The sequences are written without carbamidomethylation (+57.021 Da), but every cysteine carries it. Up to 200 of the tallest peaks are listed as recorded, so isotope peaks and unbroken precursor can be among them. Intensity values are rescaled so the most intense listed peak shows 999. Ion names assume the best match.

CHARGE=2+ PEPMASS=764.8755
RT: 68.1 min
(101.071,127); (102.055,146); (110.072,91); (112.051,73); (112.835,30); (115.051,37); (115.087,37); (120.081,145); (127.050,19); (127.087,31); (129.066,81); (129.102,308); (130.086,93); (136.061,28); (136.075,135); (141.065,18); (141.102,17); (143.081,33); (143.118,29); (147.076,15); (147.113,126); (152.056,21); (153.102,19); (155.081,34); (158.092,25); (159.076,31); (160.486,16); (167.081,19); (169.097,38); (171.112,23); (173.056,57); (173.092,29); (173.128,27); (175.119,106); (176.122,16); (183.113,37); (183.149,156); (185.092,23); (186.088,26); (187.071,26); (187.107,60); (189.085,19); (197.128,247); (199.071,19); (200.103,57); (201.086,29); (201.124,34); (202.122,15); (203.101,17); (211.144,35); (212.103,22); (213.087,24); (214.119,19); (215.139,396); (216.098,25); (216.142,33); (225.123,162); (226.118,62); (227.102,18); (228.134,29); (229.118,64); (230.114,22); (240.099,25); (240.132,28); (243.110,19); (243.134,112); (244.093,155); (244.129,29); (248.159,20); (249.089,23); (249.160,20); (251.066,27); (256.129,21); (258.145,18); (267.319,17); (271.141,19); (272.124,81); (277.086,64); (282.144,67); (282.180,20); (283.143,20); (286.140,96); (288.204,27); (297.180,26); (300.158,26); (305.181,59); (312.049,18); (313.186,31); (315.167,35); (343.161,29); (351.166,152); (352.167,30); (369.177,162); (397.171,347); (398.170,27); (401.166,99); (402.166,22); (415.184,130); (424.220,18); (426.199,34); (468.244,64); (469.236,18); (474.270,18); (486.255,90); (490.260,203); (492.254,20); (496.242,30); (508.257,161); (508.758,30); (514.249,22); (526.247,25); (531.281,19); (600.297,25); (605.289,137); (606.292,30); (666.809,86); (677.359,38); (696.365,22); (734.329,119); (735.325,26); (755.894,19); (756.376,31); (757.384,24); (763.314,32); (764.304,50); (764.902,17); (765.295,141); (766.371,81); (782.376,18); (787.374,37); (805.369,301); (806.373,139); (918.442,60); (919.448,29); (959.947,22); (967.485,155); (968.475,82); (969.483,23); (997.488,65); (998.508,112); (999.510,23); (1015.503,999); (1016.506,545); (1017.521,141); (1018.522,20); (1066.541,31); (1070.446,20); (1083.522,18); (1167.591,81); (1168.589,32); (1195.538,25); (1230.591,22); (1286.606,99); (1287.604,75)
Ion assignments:
ion	m/z
y1	147.113
y2	248.159
y3	305.181
y5	490.260
y6	605.289
y7	734.329
y8	805.369
y9	918.442
y10	1015.503
y10^2+	508.257
y13	1286.606
b2	243.134
b3	300.158
b4	415.184
b5	514.249
y1-H2O	129.102
y1-NH3	130.086
y10-H2O	997.488
b2-H2O	225.123
b3-H2O	282.144
b4-H2O	397.171
b5-H2O	496.242
a1	102.055
a2	215.139
a5	486.255
precursor-NH3^2+	756.376
internal-GT-H2O	141.065
internal-IG-CO	143.118
internal-GQ-CO	158.092
internal-GT	159.076
internal-IG	171.112
internal-GD	173.056
internal-AE-CO	173.092
internal-PI-CO	183.149
internal-GQ	186.088
internal-VP	197.128
internal-AE	201.086
internal-PI	211.144
internal-GQG	243.110
internal-GDV	272.124
internal-PIA	282.180
internal-IGD	286.140
internal-GDVP	369.177
internal-PIAED	526.247
immonium Q	101.071
a2 iso1	216.142
y10^2+ iso1	508.758
y6 iso1	606.292
y8 iso1	806.373
y9 iso1	919.448
y10 iso1	1016.506
y13 iso1	1287.604
Interpretation: EIGDVPIAEDGQGTK
ID confidence: 0.99
Formula: C64H105N17O26; Calculated monoisotopic mass: 1527.7417 Da; Precursor error: -3.4 ppm; Explained intensity: 60%; Bond coverage: 12 of 14; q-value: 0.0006; Protein match: Uncharacterized protein (D9Q98_000615, A0A9D4TYM8); Residues: 173-187; Species: Chlorella vulgaris; Precursor neutral mass: 1527.736 Da; Order not shown by the fragments: E1-I2, G11-Q12

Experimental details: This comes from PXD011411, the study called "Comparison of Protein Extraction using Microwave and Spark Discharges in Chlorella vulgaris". Organism: Chlorella vulgaris. Conditions of this sample: material: whole cells; treatment: spark discharge; extract: pellet; time: directly processed. Proteolytic enzyme: trypsin. The mass spectrometer used was Q Exactive, with HCD as the fragmentation method.